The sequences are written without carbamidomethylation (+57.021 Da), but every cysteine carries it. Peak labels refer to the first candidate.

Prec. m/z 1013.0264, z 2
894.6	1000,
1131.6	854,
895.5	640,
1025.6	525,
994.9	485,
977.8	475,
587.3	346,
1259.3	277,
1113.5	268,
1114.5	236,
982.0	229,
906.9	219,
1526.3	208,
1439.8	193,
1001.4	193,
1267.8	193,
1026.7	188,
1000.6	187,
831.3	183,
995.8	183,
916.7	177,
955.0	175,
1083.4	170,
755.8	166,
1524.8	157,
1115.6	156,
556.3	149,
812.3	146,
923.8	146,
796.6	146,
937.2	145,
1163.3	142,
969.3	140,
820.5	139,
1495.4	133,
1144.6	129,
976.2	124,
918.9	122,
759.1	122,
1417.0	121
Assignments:
y6: 587.3
y9 +PPL: 894.6
y10 +M: 1025.6
y16: 1524.8
b11: 1000.6
b12 +M: 1131.6
b12-H2O: 1113.5
b9-H2O or y17²⁺: 812.3
y9 isotope: 895.5
y10 isotope: 1026.7
b12-H2O isotope: 1114.5
Top candidate: SQSVVGSNAAVMPPLSPGAQK, high
Modifications: none; Calculated mass: 2024.0361 Da; Precursor error: +1.1 ppm; Share of listed intensity explained: 46%; Backbone bonds with an ion: 4 of 20; Taxon: Ceratopteris richardii; Residues whose order the peaks leave open: S1-V5, G6-V11, P13-L15, S16-K21

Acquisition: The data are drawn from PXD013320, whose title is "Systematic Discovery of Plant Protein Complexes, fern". Sample: Ceratopteris richardii. The sample: run type: fraction series; material: frond extract; extract: native extract, size exclusion chromatography. Digestion enzyme: trypsin. The mass spectrometer used for acquisition was Orbitrap Fusion. Low-resolution MS/MS; allow 0.5 m/z on fragment masses.